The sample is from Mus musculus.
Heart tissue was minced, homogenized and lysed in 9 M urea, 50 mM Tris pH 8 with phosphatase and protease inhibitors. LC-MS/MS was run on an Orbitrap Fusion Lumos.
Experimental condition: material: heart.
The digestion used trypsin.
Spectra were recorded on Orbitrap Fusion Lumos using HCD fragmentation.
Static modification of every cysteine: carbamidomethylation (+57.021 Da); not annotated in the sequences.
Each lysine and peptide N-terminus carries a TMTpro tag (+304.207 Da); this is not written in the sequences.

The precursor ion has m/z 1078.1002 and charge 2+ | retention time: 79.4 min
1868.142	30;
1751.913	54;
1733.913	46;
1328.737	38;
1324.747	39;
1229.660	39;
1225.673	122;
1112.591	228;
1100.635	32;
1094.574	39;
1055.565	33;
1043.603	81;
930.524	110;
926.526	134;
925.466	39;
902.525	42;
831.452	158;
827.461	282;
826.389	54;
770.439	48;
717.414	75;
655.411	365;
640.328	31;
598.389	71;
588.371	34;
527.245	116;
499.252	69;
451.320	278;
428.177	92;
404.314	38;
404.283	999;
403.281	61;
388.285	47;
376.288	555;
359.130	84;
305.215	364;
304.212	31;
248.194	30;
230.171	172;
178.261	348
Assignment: VPSENVLGEVGDGFK
Reliability: 99%
Modified residues: only the fixed ones
Elemental formula: C84[13C]14H157N19[15N]4O30
Monoisotopic mass: 2154.1818 Da
Matched intensity: 82%
Bond coverage: 13 of 14
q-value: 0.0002
Protein match: Very long-chain specific acyl-CoA dehydrogenase, mitochondrial (Acadvl, P50544)
Protein positions: 318-332
Peak annotations: 305.215 tag ion, 376.288 a1, 404.283 b1, 428.177 internal PSEN, 451.320 y1, 527.245 internal PSENV, 588.371 b3, 598.389 y2, 640.328 internal PSENVL, 655.411 y3, 717.414 b4, 770.439 y4, 827.461 y5, 831.452 b5, 902.525 a6, 926.526 y6, 930.524 b6, 1043.603 b7, 1055.565 y7, 1094.574 y8-18, 1100.635 b8, 1112.591 y8, 1225.673 y9, 1229.660 b9, 1324.747 y10, 1328.737 b10, 1733.913 y14-18, 1751.913 y14